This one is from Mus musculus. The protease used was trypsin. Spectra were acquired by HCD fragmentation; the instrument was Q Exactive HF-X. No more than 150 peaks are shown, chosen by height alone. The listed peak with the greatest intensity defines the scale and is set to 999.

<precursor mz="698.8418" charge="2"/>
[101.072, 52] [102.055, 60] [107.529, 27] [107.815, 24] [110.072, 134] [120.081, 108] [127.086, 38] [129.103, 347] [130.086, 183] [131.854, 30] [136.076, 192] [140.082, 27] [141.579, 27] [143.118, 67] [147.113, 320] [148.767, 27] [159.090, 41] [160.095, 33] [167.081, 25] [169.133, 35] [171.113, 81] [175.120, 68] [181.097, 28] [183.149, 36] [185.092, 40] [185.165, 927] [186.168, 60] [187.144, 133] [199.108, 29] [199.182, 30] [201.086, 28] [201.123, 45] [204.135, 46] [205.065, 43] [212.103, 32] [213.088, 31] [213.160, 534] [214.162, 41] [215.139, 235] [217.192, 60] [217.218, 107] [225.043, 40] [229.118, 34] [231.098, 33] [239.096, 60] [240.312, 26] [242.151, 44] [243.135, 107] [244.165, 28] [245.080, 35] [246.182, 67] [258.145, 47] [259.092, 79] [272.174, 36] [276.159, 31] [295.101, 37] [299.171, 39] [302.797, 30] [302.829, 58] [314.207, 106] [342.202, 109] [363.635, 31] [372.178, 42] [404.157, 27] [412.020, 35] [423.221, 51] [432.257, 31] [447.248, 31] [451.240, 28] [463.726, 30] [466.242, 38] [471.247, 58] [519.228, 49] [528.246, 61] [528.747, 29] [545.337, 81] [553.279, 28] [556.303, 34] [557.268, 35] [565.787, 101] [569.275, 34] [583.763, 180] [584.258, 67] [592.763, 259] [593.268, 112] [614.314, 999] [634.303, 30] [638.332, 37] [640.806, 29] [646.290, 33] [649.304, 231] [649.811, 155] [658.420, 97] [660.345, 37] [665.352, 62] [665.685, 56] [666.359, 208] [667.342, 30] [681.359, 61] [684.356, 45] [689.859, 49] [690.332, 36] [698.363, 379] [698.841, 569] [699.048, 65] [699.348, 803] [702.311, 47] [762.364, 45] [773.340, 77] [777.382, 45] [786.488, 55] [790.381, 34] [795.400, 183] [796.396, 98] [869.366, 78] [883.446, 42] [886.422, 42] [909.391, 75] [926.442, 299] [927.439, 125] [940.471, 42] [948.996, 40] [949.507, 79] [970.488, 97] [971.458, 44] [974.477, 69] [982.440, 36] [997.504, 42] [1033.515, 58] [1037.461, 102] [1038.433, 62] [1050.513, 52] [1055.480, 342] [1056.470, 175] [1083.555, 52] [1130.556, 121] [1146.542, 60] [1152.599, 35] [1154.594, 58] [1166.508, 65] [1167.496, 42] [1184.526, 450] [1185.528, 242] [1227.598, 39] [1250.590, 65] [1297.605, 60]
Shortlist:
1. VLEEMESRFEK: 99%
Mods: none | Elemental formula: C60H97N15O21S | Theoretical neutral mass: 1395.6704 Da | Mass error: -1.0 ppm | Share of listed intensity explained: 57% | Cleavages seen: 9 of 10 | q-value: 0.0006 | Source protein: Protein lin-7 homolog C (Lin7c, O88952) | Residues: 177-187 | Neutral mass: 1395.669 Da | Order taken from the database: S7-R8
Peak identities: imm(E) 102.055, imm(F) 120.081, y1-H2O+ 129.103, y1-NH3+ 130.086, y1+ 147.113, a2+ 185.165, a2+ isotope 186.168, b2+ 213.160, b2+ isotope 214.162, internal LE-CO 215.139, internal EE-CO 231.098, internal LE 243.135, y2-H2O+ 258.145, internal EE 259.092, y2+ 276.159, a3+ 314.207, b3+ 342.202, internal LEE 372.178, y3+ 423.221, y7++ 463.726, b4+ 471.247, y8++ 528.246, y8++ isotope 528.747, y9-H2O++ 583.763, y9++ 592.763, y9++ isotope 593.268, y10-NH3++ 640.806, y10++ 649.304, y10++ isotope 649.811, y5+ 666.359, p-NH3++ 690.332, p++ 698.841, p++ isotope 699.348, y6-H2O+ 777.382, y6+ 795.400, y6+ isotope 796.396, y7+ 926.442, y7+ isotope 927.439, b8+ 974.477, y8-H2O+ 1037.461, y8+ 1055.480, y9-H2O+ 1166.508, y9-NH3+ 1167.496, y9+ 1184.526, y9+ isotope 1185.528, b10+ 1250.590, y10+ 1297.605